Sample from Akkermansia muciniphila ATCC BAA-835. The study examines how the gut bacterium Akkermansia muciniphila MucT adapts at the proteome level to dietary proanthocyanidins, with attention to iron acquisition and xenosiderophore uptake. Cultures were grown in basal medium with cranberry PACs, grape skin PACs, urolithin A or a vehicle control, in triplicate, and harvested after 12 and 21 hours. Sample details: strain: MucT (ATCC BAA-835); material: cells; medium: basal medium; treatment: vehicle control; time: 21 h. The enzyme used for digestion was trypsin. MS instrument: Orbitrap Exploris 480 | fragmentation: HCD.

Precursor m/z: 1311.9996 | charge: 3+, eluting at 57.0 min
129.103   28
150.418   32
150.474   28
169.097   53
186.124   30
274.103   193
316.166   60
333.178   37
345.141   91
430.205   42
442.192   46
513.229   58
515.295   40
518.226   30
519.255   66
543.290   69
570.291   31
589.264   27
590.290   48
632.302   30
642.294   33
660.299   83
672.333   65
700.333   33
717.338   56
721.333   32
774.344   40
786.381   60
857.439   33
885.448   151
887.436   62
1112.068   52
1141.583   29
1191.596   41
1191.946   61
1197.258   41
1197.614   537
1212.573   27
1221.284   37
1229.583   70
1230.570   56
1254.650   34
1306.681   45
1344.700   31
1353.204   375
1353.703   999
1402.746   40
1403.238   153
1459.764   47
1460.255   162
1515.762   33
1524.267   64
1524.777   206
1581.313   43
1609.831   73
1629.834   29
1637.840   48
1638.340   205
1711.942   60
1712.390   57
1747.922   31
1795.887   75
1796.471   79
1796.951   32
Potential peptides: {"SDAAPAFGGIENVPTTAITMGVATIMGAREVALMAWGEK": "good"}
Modifications: none
Molecular formula: C172H277N45O54S3
Calculated monoisotopic mass: 3932.9475 Da
Explained intensity: 55%
Cleavages seen: 14 of 38
Source protein: Glucosamine-6-phosphate deaminase (nagB, B2UN29)
Position in protein: 225-263
Protein's organism: Akkermansia muciniphila
Residues whose order the peaks leave open: S1-A3, P14-L33, G37-K39
Matched peaks:
* 333.178 = y3
* 519.255 = y4
* 590.290 = y5
* 721.333 = y6
* 1353.204 = y26++
* 1402.746 = y27++
* 1459.764 = y28++
* 1524.267 = y29++
* 1637.840 = y32++
* 274.103 = b3
* 345.141 = b4
* 442.192 = b5
* 513.229 = b6
* 660.299 = b7
* 774.344 = b9
* 887.436 = b10
* 1229.583 = b13
* 129.103 = y1-H2O
* 672.333 = y12-NH3++
* 1344.700 = y26-NH3++
* 1515.762 = y29-NH3++
* 642.294 = b7-H2O
* 1212.573 = b13-NH3
* 1795.887 = b19-H2O
* 632.302 = a7
* 316.166 = internal PAF
* 543.290 = internal PAFGGI
* 1353.703 = y26++ isotope
* 1524.777 = y29++ isotope